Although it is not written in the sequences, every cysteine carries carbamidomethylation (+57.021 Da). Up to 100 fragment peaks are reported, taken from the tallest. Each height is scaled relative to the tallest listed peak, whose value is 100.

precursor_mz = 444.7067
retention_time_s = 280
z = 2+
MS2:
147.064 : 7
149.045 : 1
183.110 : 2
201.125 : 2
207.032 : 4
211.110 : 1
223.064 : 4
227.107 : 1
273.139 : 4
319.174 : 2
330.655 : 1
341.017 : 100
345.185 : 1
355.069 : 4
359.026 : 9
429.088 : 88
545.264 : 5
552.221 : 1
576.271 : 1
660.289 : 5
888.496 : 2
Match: EVDPEGSR
Confidence: high, 90%
PTMs: none; Monoisotopic mass: 887.3985 Da; Cleavages seen: 3 of 7; Observed mass: 887.399 Da; Residues whose order the peaks leave open: E1-V2, P4-E5, G6-R8
Assigned peaks: a2 201.125, b2-H2O 211.110, y5++ 273.139, y3 319.174, y6++ 330.655, y5 545.264, b5-H2O 552.221, y6 660.289

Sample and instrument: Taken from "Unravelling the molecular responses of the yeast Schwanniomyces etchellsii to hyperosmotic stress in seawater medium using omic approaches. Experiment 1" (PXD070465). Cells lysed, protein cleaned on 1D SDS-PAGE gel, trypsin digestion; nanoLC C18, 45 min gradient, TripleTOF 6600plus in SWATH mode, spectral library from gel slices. The sample: organism: Schwanniomyces etchellsii; strain: CECT 11406; material: yeast cells. Proteins were proteolysed with trypsin. Data acquired on TripleTOF 6600+.